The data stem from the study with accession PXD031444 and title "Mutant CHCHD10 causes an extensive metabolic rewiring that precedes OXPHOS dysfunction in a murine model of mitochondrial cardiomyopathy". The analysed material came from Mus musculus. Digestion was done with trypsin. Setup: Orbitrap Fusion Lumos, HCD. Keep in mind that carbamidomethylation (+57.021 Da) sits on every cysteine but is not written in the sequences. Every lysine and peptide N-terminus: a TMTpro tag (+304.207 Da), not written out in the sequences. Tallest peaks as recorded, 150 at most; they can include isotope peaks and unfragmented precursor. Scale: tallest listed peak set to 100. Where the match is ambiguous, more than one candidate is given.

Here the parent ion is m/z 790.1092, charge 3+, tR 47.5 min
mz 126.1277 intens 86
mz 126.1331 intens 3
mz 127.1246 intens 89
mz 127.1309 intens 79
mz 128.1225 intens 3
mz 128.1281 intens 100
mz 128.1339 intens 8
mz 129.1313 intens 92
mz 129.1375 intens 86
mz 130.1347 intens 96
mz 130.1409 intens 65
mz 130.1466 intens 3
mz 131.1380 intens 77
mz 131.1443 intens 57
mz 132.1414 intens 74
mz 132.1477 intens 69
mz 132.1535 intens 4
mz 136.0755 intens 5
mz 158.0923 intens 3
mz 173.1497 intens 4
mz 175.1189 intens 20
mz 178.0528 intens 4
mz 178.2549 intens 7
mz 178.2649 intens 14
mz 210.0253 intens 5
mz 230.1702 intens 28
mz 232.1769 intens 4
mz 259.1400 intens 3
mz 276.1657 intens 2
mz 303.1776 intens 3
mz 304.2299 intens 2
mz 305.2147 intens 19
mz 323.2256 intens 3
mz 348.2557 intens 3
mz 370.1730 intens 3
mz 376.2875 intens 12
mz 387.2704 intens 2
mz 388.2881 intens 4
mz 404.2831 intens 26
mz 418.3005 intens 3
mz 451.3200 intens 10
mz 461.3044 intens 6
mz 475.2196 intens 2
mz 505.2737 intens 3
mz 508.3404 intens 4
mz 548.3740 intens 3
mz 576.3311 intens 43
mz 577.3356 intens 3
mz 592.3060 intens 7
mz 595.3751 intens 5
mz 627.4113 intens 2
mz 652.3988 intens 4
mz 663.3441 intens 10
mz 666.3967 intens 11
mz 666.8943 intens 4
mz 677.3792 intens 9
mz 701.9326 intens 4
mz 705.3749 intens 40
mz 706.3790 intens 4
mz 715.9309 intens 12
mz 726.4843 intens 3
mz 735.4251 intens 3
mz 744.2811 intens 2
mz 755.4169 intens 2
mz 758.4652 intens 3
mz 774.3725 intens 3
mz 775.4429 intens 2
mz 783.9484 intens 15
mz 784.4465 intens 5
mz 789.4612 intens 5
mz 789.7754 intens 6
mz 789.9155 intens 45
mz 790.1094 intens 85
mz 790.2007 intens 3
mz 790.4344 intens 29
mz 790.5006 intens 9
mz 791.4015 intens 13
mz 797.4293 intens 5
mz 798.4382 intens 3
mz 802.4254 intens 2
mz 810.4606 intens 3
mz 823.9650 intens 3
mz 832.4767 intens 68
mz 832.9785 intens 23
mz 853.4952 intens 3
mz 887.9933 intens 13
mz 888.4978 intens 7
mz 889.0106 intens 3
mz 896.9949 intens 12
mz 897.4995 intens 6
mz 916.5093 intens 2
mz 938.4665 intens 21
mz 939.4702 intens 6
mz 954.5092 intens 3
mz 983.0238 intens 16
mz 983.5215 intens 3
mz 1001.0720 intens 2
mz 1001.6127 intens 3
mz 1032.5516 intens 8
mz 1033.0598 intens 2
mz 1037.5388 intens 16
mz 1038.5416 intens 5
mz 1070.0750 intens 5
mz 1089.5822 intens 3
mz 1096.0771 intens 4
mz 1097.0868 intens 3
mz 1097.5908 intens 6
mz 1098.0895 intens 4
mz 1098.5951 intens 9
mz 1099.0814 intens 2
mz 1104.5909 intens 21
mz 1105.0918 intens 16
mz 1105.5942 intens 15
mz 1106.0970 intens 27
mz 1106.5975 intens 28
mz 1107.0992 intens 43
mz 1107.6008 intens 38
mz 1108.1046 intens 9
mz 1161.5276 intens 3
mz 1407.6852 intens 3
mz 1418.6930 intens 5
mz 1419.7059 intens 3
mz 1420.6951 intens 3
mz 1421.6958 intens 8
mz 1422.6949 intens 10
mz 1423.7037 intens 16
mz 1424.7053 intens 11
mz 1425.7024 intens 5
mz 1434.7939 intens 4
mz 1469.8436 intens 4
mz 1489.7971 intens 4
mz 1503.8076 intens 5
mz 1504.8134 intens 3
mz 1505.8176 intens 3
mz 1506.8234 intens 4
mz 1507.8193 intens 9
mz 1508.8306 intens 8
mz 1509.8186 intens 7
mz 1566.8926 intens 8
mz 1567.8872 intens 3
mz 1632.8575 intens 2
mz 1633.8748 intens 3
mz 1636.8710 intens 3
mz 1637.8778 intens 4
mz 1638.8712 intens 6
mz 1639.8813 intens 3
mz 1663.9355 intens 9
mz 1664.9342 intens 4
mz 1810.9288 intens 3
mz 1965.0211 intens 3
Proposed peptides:
* VGDEPPKVFQASTQTR (99%)
Modified residues: only the fixed ones; Chemical formula: C92[13C]14H172N24[15N]4O32; Calculated mass: 2367.3044 Da; Precursor mass error: +0.6 ppm; Bond coverage: 13 of 15; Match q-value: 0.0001; From protein: Myeloid leukemia factor 1 (Mlf1, Q9QWV4); Measured neutral mass: 2367.306 Da
Interpreted peaks: 128.1281 reporter ion | 130.1347 reporter ion | 129.1313 reporter ion | 127.1246 reporter ion | 126.1277 reporter ion | 129.1375 reporter ion | 790.1094 precursor 3+ | 127.1309 reporter ion | 131.1380 reporter ion | 132.1414 reporter ion | 132.1477 reporter ion | 832.4767 y12 2+ | 130.1409 reporter ion | 131.1443 reporter ion | 576.3311 b3 | 705.3749 b4 | 404.2831 b1 | 832.9785 y12 2+ M+1 | 938.4665 y8 | 175.1189 y1 | 305.2147 whole tag | 983.0238 y15 2+ | 1037.5388 y9 | 783.9484 y11 2+ | 887.9933 y13-H2O 2+ | 715.9309 b8 2+ | 376.2875 a1 | 896.9949 y13 2+ | 666.3967 b7 2+ | 663.3441 y6 | 1098.5951 b15 2+ M+2 | 1663.9355 y12 | 677.3792 a4 | 128.1339 reporter ion | 1566.8926 y11 | 888.4978 y13-H2O 2+ M+1 | 592.3060 y5 | 461.3044 b2 | 1097.5908 b15 2+ | 897.4995 y13 2+ M+1 | 939.4702 y8 M+1 | 1038.5416 y9 M+1 | 784.4465 y11 2+ M+1 | 1469.8436 y10 | 1098.0895 b15 2+ M+1 | 1664.9342 y12 M+1 | 132.1535 reporter ion | 706.3790 b4 M+1 | 666.8943 b7 2+ M+1 | 954.5092 y14 2+ | 259.1400 y2-NH3 | 823.9650 y12-NH3 2+ | 889.0106 b11 2+ | 158.0923 y1-NH3 | 577.3356 b3 M+1 | 1965.0211 y15 | 853.4952 b10 2+ | 726.4843 internal PPKV | 1567.8872 y11 M+1 | 126.1331 reporter ion | 1001.6127 internal PPKVFQ | 128.1225 reporter ion | 983.5215 y15 2+ M+1 | 774.3725 y7-NH3 | 735.4251 y10 2+ | 130.1466 reporter ion | 505.2737 y4 | 276.1657 y2 | 775.4429 y11-NH3 2+ | 802.4254 b5 | 627.4113 internal PPK